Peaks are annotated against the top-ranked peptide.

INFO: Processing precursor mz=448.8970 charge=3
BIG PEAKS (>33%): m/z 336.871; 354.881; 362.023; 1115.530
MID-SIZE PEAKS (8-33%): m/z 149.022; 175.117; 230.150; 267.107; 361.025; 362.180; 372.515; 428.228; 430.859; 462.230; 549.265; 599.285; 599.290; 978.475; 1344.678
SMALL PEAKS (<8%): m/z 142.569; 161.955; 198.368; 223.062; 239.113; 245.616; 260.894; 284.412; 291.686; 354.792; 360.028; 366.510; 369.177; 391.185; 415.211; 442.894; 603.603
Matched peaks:
| m/z | ion |
|---|---|
| 175.117 | y1 +R |
| 462.230 | y4 +TGE |
| 599.290 | y5 +H |
| 978.475 | y8 +EIH |
| 1115.530 | y9 +H |
| 372.515 | y9+++ |
| 415.211 | y10+++ +K |
| 230.150 | b2 +TK |
| 549.265 | y9-H2O++ |
| 442.894 | parent-H2O+++ |
| 1344.678 | parent |
Hits:
  TKHEIHHTGER [99%]
Formula: C56H89N21O18
Calculated mass: 1343.6694 Da
Intensity explained: 42%
Taxon: Homo sapiens
Measured neutral mass: 1343.669 Da

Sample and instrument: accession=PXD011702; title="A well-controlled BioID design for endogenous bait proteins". The sample comes from Homo sapiens. Sample details: strain: HCT116; material: cells; treatment: doxorubicin and biotin; dose: doxorubicin 1 µM; biotin 50 µM; time: 24 h; medium: McCoy's 5A with dialyzed FBS; extract: streptavidin enrichment of biotinylated proteins. Enzymatic digestion was performed using trypsin. Analysis was carried out on Q Exactive. Processing: isotope clusters collapsed and converted to charge 1; other peaks left as measured.